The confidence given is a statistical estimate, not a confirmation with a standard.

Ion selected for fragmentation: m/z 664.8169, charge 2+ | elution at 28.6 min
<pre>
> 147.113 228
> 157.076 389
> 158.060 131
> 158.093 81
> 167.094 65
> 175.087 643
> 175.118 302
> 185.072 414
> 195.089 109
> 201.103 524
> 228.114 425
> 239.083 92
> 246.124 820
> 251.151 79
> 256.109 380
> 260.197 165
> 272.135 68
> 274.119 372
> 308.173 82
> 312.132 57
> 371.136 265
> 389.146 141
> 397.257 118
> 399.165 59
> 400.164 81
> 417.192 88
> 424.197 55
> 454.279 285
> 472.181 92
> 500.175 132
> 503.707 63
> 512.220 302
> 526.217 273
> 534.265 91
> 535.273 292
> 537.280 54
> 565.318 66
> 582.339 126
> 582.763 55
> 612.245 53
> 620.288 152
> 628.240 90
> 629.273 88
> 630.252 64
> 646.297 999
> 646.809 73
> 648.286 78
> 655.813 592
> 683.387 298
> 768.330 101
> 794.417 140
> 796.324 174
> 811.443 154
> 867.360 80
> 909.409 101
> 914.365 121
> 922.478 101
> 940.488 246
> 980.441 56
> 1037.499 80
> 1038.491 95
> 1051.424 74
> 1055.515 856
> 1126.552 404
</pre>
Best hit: W[Oxidation]ADEQTQGHIK (probable, 90%)
Mods: oxidation on W1 | Mass error: +2.7 ppm | Cleavages seen: 10 of 10 | Order not fixed by the main ion series: none
Annotated peaks: y1 (147.113), y2 (260.197), y3 (397.257), y4 (454.279), y5 (582.339), y6 (683.387), y7 (811.443), y8 (940.488), y9 (1055.515), y10 (1126.552), b2 (274.119), b3 (389.146), y7-NH3 (794.417), y8-H2O (922.478), y9-H2O (1037.499), y9-NH3 (1038.491), b2-H2O (256.109), b3-H2O (371.136), b4-H2O (500.175), b5-H2O (628.240), b8-H2O (914.365), b9-H2O (1051.424), b9-H2O++ (526.217), b10-H2O++ (582.763), a1 (175.087), a2 (246.124), precursor-H2O++ (655.813), internal GH-CO (167.094), internal GH (195.089), internal HI (251.151), internal GHI (308.173), internal TQGH (424.197)

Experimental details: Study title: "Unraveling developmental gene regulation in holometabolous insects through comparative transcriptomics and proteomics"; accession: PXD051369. Taxon: Bombyx mori. Sample conditions: material: whole animal; time: pupa, day 3 post-pupation; stage: pupa. The protease here was trypsin. MS instrument: Orbitrap Exploris 480 | fragmentation: HCD.